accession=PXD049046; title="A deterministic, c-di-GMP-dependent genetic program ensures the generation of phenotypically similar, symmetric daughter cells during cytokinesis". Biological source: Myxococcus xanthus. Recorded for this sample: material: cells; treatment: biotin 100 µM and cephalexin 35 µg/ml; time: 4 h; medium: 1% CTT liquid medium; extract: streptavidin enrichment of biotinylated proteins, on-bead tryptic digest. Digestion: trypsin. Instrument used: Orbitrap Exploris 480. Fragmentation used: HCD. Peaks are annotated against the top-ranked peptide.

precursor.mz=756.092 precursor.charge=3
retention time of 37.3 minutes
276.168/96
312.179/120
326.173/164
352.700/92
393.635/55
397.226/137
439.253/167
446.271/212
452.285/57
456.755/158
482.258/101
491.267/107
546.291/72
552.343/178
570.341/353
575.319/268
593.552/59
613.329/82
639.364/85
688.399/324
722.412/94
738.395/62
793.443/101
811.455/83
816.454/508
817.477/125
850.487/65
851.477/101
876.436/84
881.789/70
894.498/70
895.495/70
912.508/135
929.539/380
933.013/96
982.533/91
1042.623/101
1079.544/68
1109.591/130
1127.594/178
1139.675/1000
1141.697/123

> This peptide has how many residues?
Residue count: 21.

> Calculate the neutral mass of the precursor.
Neutral mass: 2265.254 Da; formula: (m/z − 1.00728) × 3.

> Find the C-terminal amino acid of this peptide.
Arginine, written R.

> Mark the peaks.
1139.675 y10, 816.454 y7, 929.539 y8, 570.341 y10^2, 688.399 y6, 575.319 y5, 446.271 y4, 552.343 b5, 1127.594 b11, 439.253 b4, 326.173 b3, 456.755 y8-NH3^2, 912.508 b9, 1109.591 b11-H2O, 793.443 b8-H2O, 1042.623 y9, 276.168 y2, 722.412 b7-H2O, 639.364 b6, 811.455 b8, 895.495 b9-H2O iso1, 894.498 b9-H2O, 452.285 internal QPLL

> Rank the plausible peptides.
PEVLLSTATSQPLLQLEGLTR
Est. probability: 0.99

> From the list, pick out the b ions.
b3, b4, b5, b6, b8, b9 and b11.

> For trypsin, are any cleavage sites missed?
None.